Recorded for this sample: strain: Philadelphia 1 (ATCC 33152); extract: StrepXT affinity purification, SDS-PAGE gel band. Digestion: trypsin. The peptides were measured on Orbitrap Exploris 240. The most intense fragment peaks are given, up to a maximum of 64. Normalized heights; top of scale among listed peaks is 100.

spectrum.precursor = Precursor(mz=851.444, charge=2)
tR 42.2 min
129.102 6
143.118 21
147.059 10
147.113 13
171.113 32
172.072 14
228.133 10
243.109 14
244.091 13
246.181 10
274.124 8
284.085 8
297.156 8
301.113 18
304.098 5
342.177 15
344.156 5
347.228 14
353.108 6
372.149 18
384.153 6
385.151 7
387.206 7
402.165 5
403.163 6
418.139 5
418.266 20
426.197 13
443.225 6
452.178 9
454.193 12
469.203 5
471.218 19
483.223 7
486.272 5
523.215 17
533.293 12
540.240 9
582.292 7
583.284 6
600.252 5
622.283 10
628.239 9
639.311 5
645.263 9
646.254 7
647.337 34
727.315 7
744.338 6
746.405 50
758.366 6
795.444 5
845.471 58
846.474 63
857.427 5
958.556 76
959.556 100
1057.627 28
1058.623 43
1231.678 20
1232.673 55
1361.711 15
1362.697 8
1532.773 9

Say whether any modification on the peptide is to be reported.
Yes, the peptide bears propionamide on C6.

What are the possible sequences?
VAGNEC[+71.0371]VIVVNDATVK
Probability correct: 90%

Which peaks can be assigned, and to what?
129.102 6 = y1-H2O
143.118 21 = a2
147.059 10 = n/a
147.113 13 = y1
171.113 32 = b2
172.072 14 = internal-GN
228.133 10 = b3
243.109 14 = internal-AGN
244.091 13 = internal-NE
246.181 10 = y2
274.124 8 = internal-C[+71.0371]V
284.085 8 = n/a
297.156 8 = n/a
301.113 18 = internal-GNE
304.098 5 = internal-EC[+71.0371]
342.177 15 = b4
344.156 5 = n/a
347.228 14 = y3
353.108 6 = n/a
372.149 18 = internal-AGNE
384.153 6 = n/a
385.151 7 = internal-EC[+71.0371]V-H2O
387.206 7 = internal-C[+71.0371]VI
402.165 5 = n/a
403.163 6 = internal-EC[+71.0371]V
418.139 5 = internal-NEC[+71.0371]
418.266 20 = y4
426.197 13 = n/a
443.225 6 = a5
452.178 9 = n/a
454.193 12 = b5-NH3
469.203 5 = n/a
471.218 19 = b5
483.223 7 = n/a
486.272 5 = internal-C[+71.0371]VIV
523.215 17 = n/a
533.293 12 = y5
540.240 9 = n/a
582.292 7 = n/a
583.284 6 = n/a
600.252 5 = n/a
622.283 10 = n/a
628.239 9 = b6-NH3
639.311 5 = n/a
645.263 9 = b6
646.254 7 = n/a
647.337 34 = y6
727.315 7 = b7-NH3
744.338 6 = b7
746.405 50 = y7
758.366 6 = n/a
795.444 5 = n/a
845.471 58 = y8
846.474 63 = y8+i
857.427 5 = n/a
958.556 76 = y9
959.556 100 = n/a
1057.627 28 = y10
1058.623 43 = n/a
1231.678 20 = y11
1232.673 55 = n/a
1361.711 15 = n/a
1362.697 8 = n/a
1532.773 9 = n/a

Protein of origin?
Propionyl CoA carboxylase beta subunit (lpg1827, Q5ZUH1, Legionella pneumophila), residues 98 to 113.